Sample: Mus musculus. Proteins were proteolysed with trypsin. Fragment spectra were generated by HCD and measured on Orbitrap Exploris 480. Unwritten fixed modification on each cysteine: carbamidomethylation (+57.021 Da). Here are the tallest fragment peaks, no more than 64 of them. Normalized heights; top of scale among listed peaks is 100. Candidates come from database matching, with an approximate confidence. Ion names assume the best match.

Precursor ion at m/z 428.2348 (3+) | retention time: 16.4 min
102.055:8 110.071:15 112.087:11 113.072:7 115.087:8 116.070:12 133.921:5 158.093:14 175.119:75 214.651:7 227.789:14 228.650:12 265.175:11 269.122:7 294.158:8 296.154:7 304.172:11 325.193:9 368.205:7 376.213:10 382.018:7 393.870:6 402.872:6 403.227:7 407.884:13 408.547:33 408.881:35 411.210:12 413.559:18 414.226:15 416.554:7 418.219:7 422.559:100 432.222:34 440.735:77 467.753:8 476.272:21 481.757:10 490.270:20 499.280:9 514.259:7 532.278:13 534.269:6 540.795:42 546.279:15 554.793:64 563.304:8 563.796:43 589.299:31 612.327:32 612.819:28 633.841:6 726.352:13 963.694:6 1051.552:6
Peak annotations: 175.119 y1 +R, 403.227 y3 +VE, 532.278 y4 +E, 589.299 y5 +G, 726.352 y6 +H, 499.280 y8²⁺ +K(me3)T, 563.796 y9²⁺ +E, 228.650 b3²⁺ +REK(me3), 376.213 b6²⁺ +THG, 440.735 b7²⁺ +E, 490.270 b8²⁺ +V, 554.793 b9²⁺ +E, 158.093 y1-NH3, 514.259 y4-H2O, 269.122 b2-NH3, 432.222 b7-NH3²⁺, 481.757 b8-NH3²⁺, 546.279 b9-NH3²⁺, 422.559 prec-NH3³⁺, 102.055 immonium E, 110.071 immonium H, 112.087 immonium R-NH3
Sequence: REK(me3)THGEVER
Confidence: strong, 90%
Theoretical neutral mass: 1281.6789 Da
Source protein: Transitional endoplasmic reticulum ATPase (Vcp, Q01853)
Location: 313-322
Taxon: Mus musculus
Residues whose order the peaks leave open: none